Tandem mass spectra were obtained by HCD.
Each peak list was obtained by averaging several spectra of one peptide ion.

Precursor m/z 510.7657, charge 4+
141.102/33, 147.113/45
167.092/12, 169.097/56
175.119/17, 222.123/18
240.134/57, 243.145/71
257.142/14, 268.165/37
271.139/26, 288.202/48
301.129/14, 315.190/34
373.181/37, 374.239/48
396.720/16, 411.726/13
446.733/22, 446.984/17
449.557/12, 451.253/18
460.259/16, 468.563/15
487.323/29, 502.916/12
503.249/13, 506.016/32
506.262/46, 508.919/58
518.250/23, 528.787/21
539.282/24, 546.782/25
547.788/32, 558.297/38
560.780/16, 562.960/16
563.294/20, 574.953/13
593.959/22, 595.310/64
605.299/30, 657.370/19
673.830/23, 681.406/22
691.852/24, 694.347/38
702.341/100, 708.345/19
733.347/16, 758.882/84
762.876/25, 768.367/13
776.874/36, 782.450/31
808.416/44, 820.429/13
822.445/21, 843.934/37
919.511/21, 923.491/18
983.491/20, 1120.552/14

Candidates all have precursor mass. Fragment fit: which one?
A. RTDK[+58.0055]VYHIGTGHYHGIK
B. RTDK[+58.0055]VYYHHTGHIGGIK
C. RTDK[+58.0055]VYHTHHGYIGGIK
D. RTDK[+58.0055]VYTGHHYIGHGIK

RTDK[+58.0055]VYYHHTGHIGGIK, choice B.

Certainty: near certain
What each peak is: 147.113 (y1), 271.139 (b4-18^2), 373.181 (b3), 374.239 (y4), 451.253 (y9-18^2), 460.259 (y9^2), 487.323 (y5), 506.262 (p-18^4), 528.787 (y10^2), 681.406 (y7), 691.852 (y12^2), 768.367 (b12-18^2), 782.450 (y8), 919.511 (y9)